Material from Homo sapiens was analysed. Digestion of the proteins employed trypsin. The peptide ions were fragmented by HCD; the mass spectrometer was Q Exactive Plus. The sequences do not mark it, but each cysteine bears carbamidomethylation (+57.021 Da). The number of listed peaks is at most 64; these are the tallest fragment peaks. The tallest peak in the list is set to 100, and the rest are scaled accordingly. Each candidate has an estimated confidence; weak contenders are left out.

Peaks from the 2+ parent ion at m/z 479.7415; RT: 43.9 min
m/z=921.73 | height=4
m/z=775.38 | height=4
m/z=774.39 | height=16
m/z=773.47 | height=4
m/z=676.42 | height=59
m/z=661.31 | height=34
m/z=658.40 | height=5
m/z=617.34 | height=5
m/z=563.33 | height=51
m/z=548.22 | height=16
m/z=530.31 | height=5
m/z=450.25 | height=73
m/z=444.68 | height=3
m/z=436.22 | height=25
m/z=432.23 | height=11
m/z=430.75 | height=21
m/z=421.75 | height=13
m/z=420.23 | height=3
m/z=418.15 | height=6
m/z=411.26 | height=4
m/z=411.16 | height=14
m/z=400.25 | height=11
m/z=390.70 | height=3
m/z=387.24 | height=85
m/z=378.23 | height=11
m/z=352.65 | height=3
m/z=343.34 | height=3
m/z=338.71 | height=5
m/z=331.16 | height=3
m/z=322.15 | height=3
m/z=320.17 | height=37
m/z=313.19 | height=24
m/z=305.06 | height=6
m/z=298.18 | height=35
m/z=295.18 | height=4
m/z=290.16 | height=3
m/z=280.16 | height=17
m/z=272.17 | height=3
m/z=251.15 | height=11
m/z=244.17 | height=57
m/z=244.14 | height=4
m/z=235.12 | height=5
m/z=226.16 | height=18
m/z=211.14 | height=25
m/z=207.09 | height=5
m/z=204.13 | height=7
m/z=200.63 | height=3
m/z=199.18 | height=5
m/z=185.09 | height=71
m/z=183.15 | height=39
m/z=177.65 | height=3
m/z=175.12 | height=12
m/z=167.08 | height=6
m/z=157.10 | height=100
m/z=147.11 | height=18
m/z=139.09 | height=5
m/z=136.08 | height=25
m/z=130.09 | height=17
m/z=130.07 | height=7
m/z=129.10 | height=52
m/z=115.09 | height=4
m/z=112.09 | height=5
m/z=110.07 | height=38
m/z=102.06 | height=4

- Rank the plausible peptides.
  SPIIHS(+79.97)PK (confidence 99%)

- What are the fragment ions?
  [(147.11, "y1 +K"), (244.17, "y2 +P"), (411.16, "y3 +S(+79.97)"), (548.22, "y4 +H"), (661.31, "y5 +I"), (331.16, "y5^2"), (774.39, "y6 +I"), (436.22, "y7^2 +P"), (185.09, "b2 +SP"), (298.18, "b3 +I"), (411.26, "b4 +I"), (129.10, "y1-18"), (130.09, "y1-17"), (226.16, "y2-18"), (313.19, "y3-98"), (450.25, "y4-98"), (563.33, "y5-98"), (322.15, "y5-18^2"), (676.42, "y6-98"), (338.71, "y6-98^2"), (773.47, "y7-98"), (387.24, "y7-98^2"), (167.08, "b2-18"), (280.16, "b3-18"), (530.31, "b5-18"), (617.34, "b6-98"), (157.10, "a2"), (430.75, "precursor-98^2"), (183.15, "internal PI-28"), (211.14, "internal PI"), (251.15, "internal IH"), (305.06, "internal HS(+79.97)"), (418.15, "internal IHS(+79.97)"), (110.07, "Imm-H")]

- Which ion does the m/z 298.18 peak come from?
  mz=298.18; ion=b3; description=the first 3 residues (SPI), charge 1+

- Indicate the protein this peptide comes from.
  Pre-mRNA cleavage complex 2 protein Pcf11 (PCF11, O94913), residues 489 to 496.

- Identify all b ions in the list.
  b2, b3 and b4.

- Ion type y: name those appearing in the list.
  y1, y2, y3, y4, y5, y6 and y7.